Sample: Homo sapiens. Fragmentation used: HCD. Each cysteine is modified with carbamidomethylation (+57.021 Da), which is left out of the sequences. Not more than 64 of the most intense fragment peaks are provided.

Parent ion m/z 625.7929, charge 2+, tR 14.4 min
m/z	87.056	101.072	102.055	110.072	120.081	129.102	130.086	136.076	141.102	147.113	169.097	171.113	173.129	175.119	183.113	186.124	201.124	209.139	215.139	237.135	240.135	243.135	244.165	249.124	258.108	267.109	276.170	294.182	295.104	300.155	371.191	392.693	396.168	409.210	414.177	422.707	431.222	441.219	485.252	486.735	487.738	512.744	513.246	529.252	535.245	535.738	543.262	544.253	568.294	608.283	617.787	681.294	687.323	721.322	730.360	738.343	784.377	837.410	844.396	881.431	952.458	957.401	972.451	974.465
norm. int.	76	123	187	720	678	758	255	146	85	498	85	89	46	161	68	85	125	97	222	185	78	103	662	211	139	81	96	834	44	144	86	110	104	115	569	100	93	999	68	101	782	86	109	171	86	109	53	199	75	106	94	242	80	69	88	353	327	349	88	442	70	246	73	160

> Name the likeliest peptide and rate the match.
- FEHVNNTDFK (confidence 99%)

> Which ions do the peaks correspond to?
294.182: y2; 487.738: y8²⁺; 129.102: y1-H2O; 110.072: imm(H); 120.081: imm(F); 414.177: b3; 147.113: y1; 738.343: y6; 837.410: y7; 130.086: y1-NH3; 957.401: b8; 249.124: a2; 102.055: imm(E); 237.135: int. HV; 974.465: y8; 409.210: y3; 513.246: b4; 396.168: b3-H2O; 209.139: int. HV-CO; 276.170: y2-H2O; 267.109: int. EH; 87.056: imm(N); 721.322: y6-NH3; 485.252: a4